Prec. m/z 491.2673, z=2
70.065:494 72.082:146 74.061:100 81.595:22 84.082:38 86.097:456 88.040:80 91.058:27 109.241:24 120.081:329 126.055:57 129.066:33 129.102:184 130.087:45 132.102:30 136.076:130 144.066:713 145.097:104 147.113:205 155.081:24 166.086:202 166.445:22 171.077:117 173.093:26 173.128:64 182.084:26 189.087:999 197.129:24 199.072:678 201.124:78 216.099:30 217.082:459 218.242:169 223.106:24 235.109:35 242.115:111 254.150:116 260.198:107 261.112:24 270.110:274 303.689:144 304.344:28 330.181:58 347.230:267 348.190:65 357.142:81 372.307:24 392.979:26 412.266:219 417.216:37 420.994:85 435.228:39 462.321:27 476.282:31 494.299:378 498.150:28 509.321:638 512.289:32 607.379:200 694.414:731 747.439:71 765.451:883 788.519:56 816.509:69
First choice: DTASIFSLK (confidence 0.99)
Calculated mass: 980.5179 Da
Precursor mass error: +2.2 ppm
Explained intensity: 64%
Bond coverage: 7 of 8
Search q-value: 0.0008
Protein: Cyclin-dependent kinase 18 (CDK18, Q07002)
Taxon: Homo sapiens
Order not fixed by the main ion series: D1-T2
Explained peaks:
189.087: a2
765.451: y7
694.414: y6
199.072: b2-H2O
217.082: b2
86.097: L/I immonium
494.299: y4
120.081: F immonium
270.110: b3-H2O
347.230: y3
147.113: y1
607.379: y5
129.102: y1-H2O
260.198: y2
145.097: int. TA-CO
74.061: T immonium
357.142: b4-H2O
88.040: a1
201.124: int. SI
747.439: y7-H2O
348.190: int. SIF
173.128: int. SI-CO
330.181: int. SIF-H2O
130.087: y1-NH3
435.228: int. SIFS
84.082: K-NH3 immonium
235.109: int. FS
476.282: y4-H2O
173.093: int. TA
155.081: int. TA-H2O

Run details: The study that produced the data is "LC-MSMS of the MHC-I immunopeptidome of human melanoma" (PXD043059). Organism(s): Homo sapiens. Sample conditions: extract: MHC class I immunoprecipitated peptides. These are peptides measured without any protease digest. Source instrument: orbitrap.